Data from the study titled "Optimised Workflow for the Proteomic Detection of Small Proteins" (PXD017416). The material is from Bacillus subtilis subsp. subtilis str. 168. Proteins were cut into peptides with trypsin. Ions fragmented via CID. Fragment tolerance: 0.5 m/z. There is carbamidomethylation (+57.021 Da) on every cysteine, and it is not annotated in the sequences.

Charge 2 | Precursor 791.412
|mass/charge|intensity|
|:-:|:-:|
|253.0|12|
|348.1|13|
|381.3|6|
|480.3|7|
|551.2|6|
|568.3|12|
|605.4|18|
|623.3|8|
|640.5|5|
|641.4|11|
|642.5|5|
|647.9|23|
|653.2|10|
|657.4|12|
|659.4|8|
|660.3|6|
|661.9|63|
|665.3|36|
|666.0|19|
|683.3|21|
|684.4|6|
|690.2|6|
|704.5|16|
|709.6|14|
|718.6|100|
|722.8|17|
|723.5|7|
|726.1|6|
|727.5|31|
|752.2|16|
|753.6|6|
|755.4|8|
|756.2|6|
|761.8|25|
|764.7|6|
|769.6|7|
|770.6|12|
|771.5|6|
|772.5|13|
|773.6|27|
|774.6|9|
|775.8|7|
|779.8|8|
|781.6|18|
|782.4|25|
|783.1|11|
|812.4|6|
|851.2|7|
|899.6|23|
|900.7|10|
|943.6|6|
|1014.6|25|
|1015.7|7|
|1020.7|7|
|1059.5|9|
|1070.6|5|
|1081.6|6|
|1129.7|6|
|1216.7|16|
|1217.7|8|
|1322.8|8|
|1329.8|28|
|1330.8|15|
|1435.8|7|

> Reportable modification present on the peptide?
The answer is no.

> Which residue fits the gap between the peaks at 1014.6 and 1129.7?
Difference 115.1, in line with aspartate (D) (residue mass 115.0).

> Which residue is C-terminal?
That is lysine (K).

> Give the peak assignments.
b2: 253.0
b3-H2O: 348.1
b5-NH3: 551.2
b5: 568.3
b10++: 605.4
y5-NH3: 640.5
y5: 657.4
b11++: 661.9
b6-H2O or y11++: 665.3
b6: 683.3
b6 13C: 684.4
b12++: 718.6
y12++: 722.8
y6-NH3: 753.6
y6: 770.6
y6 13C: 771.5
p-H2O++: 782.4
b7: 812.4
y7: 899.6
y7 13C: 900.7
y8: 1014.6
y8 13C: 1015.7
b9: 1081.6
y9: 1129.7
y10: 1216.7
y10 13C: 1217.7
b11: 1322.8
y11: 1329.8
y11 13C: 1330.8
b12: 1435.8

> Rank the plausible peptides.
1) HDLSDDELRQLLK 0.99

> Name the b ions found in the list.
b2, b5, b6, b7, b9, b10, b11 and b12.

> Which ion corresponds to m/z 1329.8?
That's y11 at m/z 1329.8, in other words the last 11 residues (LSDDELRQLLK), charge 1+.

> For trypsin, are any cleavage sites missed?
Missed cleavages: 1; C-terminal to R9.

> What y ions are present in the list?
y5, y6, y7, y8, y9, y10, y11 and y12.